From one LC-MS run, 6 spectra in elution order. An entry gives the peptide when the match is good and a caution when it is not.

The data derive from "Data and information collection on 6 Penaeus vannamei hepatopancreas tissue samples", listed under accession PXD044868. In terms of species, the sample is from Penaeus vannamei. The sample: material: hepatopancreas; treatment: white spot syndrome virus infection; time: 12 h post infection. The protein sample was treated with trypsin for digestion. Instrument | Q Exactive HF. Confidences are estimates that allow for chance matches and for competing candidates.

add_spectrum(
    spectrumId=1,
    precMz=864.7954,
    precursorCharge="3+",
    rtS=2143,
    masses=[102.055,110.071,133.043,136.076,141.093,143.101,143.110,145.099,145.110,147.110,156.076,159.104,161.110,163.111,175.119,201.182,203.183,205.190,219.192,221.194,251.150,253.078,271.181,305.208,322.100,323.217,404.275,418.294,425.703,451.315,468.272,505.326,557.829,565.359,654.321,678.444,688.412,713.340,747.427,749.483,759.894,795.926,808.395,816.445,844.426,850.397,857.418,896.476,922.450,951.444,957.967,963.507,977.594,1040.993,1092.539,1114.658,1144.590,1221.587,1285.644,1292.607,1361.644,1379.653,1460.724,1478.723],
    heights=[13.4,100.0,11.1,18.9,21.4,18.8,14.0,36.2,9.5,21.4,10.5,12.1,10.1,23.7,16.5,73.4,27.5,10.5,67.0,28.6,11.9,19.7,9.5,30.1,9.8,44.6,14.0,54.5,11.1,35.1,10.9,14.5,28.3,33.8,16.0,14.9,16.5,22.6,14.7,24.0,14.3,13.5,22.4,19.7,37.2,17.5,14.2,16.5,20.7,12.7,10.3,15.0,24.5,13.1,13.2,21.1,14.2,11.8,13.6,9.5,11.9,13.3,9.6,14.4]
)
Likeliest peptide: [iTRAQ8plex]-LSGGQSEEEASVHLDAINK[iTRAQ8plex]
Estimated probability: 99%
Also possible: none
Matched intensity: 40%; Observed mass: 2591.364 Da
Peak identities: 102.055 = imm(E) | 110.071 = imm(H) | 418.294 = b1 | 451.315 = y1 | 505.326 = b2 | 557.829 = y7^2 | 565.359 = y2 | 678.444 = y3 | 747.427 = b5 | 749.483 = y4 | 808.395 = b13^2 | 816.445 = b6-H2O | 922.450 = b15^2 | 957.967 = b16^2 | 963.507 = b7 | 977.594 = y6 | 1092.539 = b8 | 1114.658 = y7 | 1221.587 = b9 | 1292.607 = b10 | 1361.644 = b11-H2O | 1379.653 = b11 | 1460.724 = b12-H2O | 1478.723 = b12

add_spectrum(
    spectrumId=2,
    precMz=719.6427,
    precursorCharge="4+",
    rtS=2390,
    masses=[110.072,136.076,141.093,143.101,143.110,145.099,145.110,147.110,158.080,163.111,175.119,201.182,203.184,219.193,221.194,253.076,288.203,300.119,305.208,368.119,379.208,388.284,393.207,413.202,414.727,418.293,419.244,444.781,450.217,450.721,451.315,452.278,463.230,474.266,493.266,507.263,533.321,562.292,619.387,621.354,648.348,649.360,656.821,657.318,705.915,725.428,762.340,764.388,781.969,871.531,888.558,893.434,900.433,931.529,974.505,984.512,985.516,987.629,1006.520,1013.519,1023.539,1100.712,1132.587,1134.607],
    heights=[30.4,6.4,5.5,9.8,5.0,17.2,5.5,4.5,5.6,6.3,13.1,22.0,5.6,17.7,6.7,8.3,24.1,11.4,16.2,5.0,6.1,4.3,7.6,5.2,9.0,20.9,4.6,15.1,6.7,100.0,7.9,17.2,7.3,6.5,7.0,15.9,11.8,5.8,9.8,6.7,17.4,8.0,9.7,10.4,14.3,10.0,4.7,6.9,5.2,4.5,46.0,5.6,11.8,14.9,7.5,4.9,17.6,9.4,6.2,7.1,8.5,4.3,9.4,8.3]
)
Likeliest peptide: [iTRAQ8plex]-LDDHDLPSDLPDHLVPPSK[iTRAQ8plex]R isolated at M+1
Estimated probability: 99%
Also possible: none
Matched intensity: 54%; Protein's organism: Penaeus vannamei; Observed mass: 2874.542 Da (M+1 peak)
Peak identities: 110.072 = imm(H) | 175.119 = y1 | 300.119 = internal-PSD | 368.119 = internal-DDH | 393.207 = b4^2 | 413.202 = internal-DLPS | 418.293 = b1 | 444.781 = y5^2 | 450.721 = b5^2 | 463.230 = internal-HDLP | 507.263 = b6^2 | 533.321 = b2 | 619.387 = y8^2 | 621.354 = y14^3 | 648.348 = b3 | 656.821 = b9^2 | 657.318 = b9^2 13C | 725.428 = y10^2 | 781.969 = y11^2 | 871.531 = y5-NH3 | 888.558 = y5 | 900.433 = b5 | 931.529 = y14^2 | 987.629 = y6 | 1013.519 = b6 | 1100.712 = y7

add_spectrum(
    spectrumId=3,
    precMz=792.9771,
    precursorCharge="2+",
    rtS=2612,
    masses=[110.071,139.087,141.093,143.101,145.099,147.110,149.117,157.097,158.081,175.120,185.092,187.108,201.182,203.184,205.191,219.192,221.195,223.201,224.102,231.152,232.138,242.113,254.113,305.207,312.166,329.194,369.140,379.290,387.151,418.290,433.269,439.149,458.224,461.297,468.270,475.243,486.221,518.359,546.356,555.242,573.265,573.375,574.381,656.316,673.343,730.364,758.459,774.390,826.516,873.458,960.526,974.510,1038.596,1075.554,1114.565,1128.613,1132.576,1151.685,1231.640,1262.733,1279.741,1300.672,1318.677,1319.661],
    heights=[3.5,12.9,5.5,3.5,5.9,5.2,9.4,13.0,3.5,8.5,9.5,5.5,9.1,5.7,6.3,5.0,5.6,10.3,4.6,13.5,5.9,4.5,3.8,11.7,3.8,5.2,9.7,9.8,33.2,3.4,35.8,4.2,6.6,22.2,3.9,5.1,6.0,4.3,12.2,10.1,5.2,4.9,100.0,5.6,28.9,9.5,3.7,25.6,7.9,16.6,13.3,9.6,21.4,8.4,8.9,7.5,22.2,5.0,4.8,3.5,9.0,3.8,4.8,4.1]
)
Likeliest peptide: [iTRAQ8plex]-QIPDIVIATPGR isolated at M+1
Estimated probability: 99%
Also possible: none
Matched intensity: 16%; Observed mass: 1583.940 Da (M+1 peak)
Peak identities: 175.120 = y1 | 232.138 = y2 | 312.166 = y3-NH3 | 329.194 = y3 | 433.269 = b1 | 518.359 = a2 | 546.356 = b2 | 826.516 = y8 | 1038.596 = y10 | 1151.685 = y11

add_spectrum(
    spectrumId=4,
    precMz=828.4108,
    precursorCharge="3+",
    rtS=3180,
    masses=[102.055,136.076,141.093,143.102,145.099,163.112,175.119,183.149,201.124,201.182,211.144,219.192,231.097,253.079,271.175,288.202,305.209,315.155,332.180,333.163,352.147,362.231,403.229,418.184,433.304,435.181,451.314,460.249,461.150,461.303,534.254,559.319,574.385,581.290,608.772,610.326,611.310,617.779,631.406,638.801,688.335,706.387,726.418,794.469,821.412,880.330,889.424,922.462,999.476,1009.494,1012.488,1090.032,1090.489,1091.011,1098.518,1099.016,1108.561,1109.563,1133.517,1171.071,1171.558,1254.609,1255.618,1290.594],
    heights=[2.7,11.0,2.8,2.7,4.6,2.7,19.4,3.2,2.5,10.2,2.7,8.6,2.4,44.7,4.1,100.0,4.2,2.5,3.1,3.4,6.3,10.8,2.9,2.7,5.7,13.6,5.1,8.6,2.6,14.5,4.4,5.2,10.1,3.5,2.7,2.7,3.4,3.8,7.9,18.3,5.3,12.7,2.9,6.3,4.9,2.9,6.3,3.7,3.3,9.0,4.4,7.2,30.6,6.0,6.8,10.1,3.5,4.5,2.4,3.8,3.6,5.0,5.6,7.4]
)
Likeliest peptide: [iTRAQ8plex]-GVLGYTEDDVVSTDFVGDIR + a sodium ion in place of a proton (+21.982 Da) (site open)
Estimated probability: 90%
Also possible: none
Observed mass: 2482.211 Da
Peak identities: 136.076 = imm(Y) | 175.119 = y1 | 253.079 = internal-TE[Cation:Na] | 271.175 = y2-NH3 | 288.202 = y2 | 362.231 = b1 | 403.229 = y3 | 433.304 = a2 | 460.249 = y4 | 461.303 = b2 | 559.319 = y5 | 574.385 = b3 | 631.406 = b4 | 706.387 = y6 | 794.469 = b5 | 821.412 = y7 | 922.462 = y8 | 1009.494 = y9 | 1108.561 = y10 | 1109.563 = y10 13C

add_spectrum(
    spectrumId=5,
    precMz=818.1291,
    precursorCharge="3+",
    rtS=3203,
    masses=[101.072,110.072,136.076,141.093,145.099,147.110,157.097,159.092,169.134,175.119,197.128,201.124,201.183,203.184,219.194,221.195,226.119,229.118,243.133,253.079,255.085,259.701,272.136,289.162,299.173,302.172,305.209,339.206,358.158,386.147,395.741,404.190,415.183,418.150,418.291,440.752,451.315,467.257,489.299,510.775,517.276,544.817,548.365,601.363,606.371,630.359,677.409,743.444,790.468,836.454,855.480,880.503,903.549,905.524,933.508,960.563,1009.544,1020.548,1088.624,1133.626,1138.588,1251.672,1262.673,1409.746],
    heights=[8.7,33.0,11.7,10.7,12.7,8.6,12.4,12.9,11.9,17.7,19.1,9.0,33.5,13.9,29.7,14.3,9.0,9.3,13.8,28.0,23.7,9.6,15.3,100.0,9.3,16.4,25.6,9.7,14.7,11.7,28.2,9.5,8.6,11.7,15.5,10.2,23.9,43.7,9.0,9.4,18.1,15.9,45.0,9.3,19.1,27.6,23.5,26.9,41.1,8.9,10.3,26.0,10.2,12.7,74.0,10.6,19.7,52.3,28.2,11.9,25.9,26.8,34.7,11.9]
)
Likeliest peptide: K[iTRAQ8plex]IEDLGQILEEHLILDNR
Estimated probability: 80%
Also possible: [iTRAQ8plex]-KIEDLGQILEEHLILDNR (confidence 20%)
These differ only in where the modification sits.
Protein's organism: Penaeus vannamei; Observed mass: 2451.365 Da
Peak identities for the first candidate: 101.072 = imm(Q) | 110.072 = imm(H) | 175.119 = y1 | 272.136 = y2-NH3 | 289.162 = y2 | 299.173 = internal-LGQ | 395.741 = b4^2 | 404.190 = y3 | 415.183 = internal-EDLG | 440.752 = y7^2 | 517.276 = y4 | 544.817 = b7^2 | 601.363 = b8^2 | 630.359 = y5 | 743.444 = y6 | 790.468 = b4 | 855.480 = b12^2 | 880.503 = y7 | 903.549 = b5 | 960.563 = b6 | 1009.544 = y8 | 1088.624 = b7 | 1138.588 = y9 | 1251.672 = y10

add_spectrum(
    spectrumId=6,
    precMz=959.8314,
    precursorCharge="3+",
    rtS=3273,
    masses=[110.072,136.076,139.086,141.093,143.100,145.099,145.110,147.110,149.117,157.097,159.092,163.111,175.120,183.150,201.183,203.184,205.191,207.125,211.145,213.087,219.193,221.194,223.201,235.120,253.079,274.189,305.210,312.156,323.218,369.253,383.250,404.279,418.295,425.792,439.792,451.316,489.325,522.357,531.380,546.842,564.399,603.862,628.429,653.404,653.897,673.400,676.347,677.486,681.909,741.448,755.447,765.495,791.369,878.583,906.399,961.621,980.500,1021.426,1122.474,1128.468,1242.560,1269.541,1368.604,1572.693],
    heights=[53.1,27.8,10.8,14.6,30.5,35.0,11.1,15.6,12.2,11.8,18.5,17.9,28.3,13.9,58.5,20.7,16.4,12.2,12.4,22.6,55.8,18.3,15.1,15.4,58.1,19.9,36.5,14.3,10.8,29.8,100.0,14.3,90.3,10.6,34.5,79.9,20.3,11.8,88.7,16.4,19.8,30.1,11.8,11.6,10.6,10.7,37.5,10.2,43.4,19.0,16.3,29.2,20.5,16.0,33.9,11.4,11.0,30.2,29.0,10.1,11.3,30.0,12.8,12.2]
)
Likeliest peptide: [iTRAQ8plex]-LLPHIVN[Deamidated]NVGFVFTN[Deamidated]DDLC[Carbamidomethyl]EVR
Estimated probability: 90%
Also possible: [iTRAQ8plex]-LLPHIVNN[Deamidated]VGFVFTN[Deamidated]DDLC[Carbamidomethyl]EVR (confidence 5%)
These differ only in where the modification sits.
Matched intensity: 56%; Protein's organism: Penaeus vannamei; Observed mass: 2876.472 Da
Peak identities for the first candidate: 110.072 = imm(H) | 157.097 = internal-VG | 175.120 = y1 | 183.150 = internal-LP-CO | 207.125 = internal-PH-CO | 211.145 = internal-LP | 235.120 = internal-PH | 274.189 = y2 | 305.210 = cleaved tag | 383.250 = b4^2 | 418.295 = b1 | 439.792 = b5^2 | 489.325 = b6^2 | 531.380 = b2 | 546.842 = b7^2 | 603.862 = b8^2 | 628.429 = b3 | 653.404 = b9^2 | 673.400 = b10-NH3^2 | 676.347 = y5 | 681.909 = b10^2 | 755.447 = b11^2 | 765.495 = b4 | 791.369 = y6 | 878.583 = b5 | 906.399 = y7 | 1021.426 = y8 | 1122.474 = y9 | 1269.541 = y10 | 1368.604 = y11 | 1572.693 = y13